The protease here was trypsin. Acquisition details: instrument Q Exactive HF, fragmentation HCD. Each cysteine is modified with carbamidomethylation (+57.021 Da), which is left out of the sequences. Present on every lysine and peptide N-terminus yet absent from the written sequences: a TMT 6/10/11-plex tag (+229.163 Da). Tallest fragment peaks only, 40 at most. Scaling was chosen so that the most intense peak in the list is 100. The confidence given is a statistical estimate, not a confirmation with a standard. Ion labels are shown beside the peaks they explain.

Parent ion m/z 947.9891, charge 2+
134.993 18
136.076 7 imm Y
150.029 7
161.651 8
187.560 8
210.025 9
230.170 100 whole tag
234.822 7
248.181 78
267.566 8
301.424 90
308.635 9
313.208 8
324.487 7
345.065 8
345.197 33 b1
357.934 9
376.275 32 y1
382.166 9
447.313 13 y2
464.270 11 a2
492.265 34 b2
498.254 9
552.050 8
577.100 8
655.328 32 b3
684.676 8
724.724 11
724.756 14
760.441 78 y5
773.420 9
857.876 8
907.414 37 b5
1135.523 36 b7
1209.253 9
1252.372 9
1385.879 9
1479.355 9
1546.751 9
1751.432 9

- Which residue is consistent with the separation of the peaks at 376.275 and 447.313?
  The difference is 71.038, which corresponds to alanine (A), residue mass 71.037.

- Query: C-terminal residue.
  K, that is, lysine.

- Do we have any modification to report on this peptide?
  No, there is none to report.

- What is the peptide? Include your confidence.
  DFYHDLDPSEAK, 0.99

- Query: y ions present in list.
  y1, y2 and y5.

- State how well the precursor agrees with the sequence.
  The deviation from the calculated m/z of 947.9830 is +6.4 ppm.

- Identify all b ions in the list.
  b1, b2, b3, b5 and b7.